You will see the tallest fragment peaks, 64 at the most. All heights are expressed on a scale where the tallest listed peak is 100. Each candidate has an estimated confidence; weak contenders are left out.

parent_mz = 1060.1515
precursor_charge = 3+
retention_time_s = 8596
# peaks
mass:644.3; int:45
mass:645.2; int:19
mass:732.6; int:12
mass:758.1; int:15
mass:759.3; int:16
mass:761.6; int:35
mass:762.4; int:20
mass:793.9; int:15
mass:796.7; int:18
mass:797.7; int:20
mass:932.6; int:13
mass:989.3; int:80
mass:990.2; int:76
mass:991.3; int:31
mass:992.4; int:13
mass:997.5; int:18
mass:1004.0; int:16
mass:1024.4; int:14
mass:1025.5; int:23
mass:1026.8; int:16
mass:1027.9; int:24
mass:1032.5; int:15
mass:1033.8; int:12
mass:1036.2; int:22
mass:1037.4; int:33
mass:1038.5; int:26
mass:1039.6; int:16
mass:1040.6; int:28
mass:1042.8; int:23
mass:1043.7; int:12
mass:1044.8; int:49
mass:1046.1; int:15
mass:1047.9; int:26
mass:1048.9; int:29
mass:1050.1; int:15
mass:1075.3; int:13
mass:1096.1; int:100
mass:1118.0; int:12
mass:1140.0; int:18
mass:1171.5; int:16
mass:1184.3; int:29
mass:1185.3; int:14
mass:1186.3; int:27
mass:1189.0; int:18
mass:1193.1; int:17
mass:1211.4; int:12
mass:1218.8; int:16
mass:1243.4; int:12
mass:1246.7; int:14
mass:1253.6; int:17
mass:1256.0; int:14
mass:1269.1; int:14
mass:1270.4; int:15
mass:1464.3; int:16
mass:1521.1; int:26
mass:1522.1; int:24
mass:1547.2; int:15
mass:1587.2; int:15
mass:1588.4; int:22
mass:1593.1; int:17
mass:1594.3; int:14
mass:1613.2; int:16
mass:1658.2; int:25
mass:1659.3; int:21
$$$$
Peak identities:
644.3 y5
758.1 y6 +N
1036.2 y8 +DY
761.6 y13^2
796.7 y14^2 +A
997.5 y18^2
989.3 b7
793.9 b13^2
759.3 b5-NH3
645.2 y5+i
ID: [TMT6plex]-MSAQENVPVMNGVAGPDSEDYNPWADR
Posterior probability: 0.90
Mods: a TMT 6/10/11-plex tag on the N-terminus
Matched intensity: 20%
Organism: Mus musculus

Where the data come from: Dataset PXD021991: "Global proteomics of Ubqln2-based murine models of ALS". Organisms in this study: Homo sapiens and Mus musculus. Experimental condition: material: hippocampus; tmt channels: Ubqln2 knockout and wild type littermates mixed; method: TMT10-plex SPS-MS3, Orbitrap Fusion; fraction: 11. Protein cleavage by trypsin. MS2 fragmentation method: CID. Fragments were measured at unit resolution, so match them within 0.5 m/z.